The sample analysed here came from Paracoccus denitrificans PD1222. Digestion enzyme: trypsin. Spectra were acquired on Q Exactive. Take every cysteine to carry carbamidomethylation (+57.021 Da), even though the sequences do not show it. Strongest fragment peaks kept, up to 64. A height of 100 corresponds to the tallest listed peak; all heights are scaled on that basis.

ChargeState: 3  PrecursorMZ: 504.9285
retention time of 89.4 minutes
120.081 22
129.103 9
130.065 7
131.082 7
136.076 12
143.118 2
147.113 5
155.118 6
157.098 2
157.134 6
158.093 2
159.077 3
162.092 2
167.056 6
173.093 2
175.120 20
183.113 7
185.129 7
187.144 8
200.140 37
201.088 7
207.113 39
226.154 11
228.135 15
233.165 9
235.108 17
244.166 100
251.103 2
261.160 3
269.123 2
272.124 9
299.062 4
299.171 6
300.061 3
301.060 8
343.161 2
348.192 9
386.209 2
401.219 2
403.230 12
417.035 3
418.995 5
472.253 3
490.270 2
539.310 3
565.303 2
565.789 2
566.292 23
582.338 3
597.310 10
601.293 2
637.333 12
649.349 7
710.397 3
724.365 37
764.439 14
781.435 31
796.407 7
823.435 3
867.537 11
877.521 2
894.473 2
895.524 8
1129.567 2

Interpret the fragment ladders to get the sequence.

In neutral form, the 3+ precursor at m/z 504.9285 has a mass of 1511.764 Da.

y series, reading in from the C-terminus, initial value water plus a proton (19.018):
y1 175.120: +156.102 = R
y3 403.230: +228.110 = a mass that would fit D + L/I, or E + V, or M + P
y4 566.292: +163.062 = Y
y5 637.333: +71.041 = A
y6 724.365: +87.032 = S
y7 823.435: +99.070 = V
y8 894.473: +71.038 = A
What is left from the last y ion to MH+: 618.30 = a gap, not read here

Stepping through the b ions from the N-terminus, beginning from a proton (1.007):
b2 235.108: +234.101 = a mass that would fit A + Y, or F + S, or H + P
b3 348.192: +113.084 = L/I
b5 490.270: +142.078 = a mass that would fit A + A

b 490.270 plus y 894.473 differs from the neutral mass plus two protons by 129.04 = E

Reading, N- to C-terminus: [234.101]L[142.078]EAVSAY[228.110]R (unresolved stretches are given as masses). Leu and Ile weigh the same, so both are written L.

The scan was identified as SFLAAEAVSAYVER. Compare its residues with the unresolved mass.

SF accounts for the 234.101 gap (calc. 234.100).
AA accounts for the 142.078 gap (calc. 142.074).
VE accounts for the 228.110 gap (calc. 228.111).
Whole peptide: calculated 1511.762 Da, measured 1511.764.

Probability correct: 0.99
Peak identities: 120.081 = F immonium, 136.076 = Y immonium, 158.093 = y1-NH3, 175.120 = y1, 207.113 = a2, 235.108 = b2, 272.124 = int(AAE), 343.161 = int(AAEA), 348.192 = b3, 386.209 = y3-NH3, 401.219 = b4-H2O, 403.230 = y3, 472.253 = b5-H2O, 490.270 = b5, 566.292 = y4, 601.293 = b6-H2O, 637.333 = y5, 724.365 = y6, 823.435 = y7, 894.473 = y8